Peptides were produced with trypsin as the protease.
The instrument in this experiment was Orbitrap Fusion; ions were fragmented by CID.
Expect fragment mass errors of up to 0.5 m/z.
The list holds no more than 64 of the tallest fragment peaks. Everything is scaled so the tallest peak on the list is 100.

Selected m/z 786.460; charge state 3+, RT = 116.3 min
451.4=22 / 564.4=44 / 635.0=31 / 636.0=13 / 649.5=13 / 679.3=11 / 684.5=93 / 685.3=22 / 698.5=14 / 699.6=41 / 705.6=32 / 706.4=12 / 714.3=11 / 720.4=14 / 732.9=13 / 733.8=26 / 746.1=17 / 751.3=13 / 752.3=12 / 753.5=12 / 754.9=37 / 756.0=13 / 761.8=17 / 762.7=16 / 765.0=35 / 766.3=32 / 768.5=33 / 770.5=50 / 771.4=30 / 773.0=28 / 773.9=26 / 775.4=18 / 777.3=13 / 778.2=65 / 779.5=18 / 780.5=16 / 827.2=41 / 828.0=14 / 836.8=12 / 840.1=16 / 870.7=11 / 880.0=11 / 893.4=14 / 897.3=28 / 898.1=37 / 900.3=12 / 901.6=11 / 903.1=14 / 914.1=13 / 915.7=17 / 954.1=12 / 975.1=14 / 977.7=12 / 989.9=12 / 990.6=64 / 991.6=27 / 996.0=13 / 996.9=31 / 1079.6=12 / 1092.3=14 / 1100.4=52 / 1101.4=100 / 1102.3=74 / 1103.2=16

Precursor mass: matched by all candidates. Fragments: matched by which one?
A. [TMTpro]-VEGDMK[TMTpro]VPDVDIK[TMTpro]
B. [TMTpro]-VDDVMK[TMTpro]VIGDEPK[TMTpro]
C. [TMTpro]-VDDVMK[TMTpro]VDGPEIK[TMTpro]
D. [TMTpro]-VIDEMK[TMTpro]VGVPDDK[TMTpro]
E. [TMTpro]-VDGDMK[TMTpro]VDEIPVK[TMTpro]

A
Counting the matched b and y ions gives 17 for A, 6 for B, 8 for C, 6 for D and 5 for E.

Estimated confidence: high
Fragment annotation:
| m/z | ion |
|---|---|
| 451.4 | y1 |
| 564.4 | y2 |
| 635.0 | b6^2 |
| 679.3 | y3 |
| 684.5 | b7^2 |
| 705.6 | b4 |
| 706.4 | b4 isotope |
| 732.9 | b8^2 |
| 761.8 | y8^2 |
| 827.2 | y9^2 |
| 840.1 | b10^2 |
| 893.4 | y5 |
| 954.1 | b12^2 |
| 977.7 | y12^2 |
| 990.6 | y6 |
| 991.6 | y6 isotope |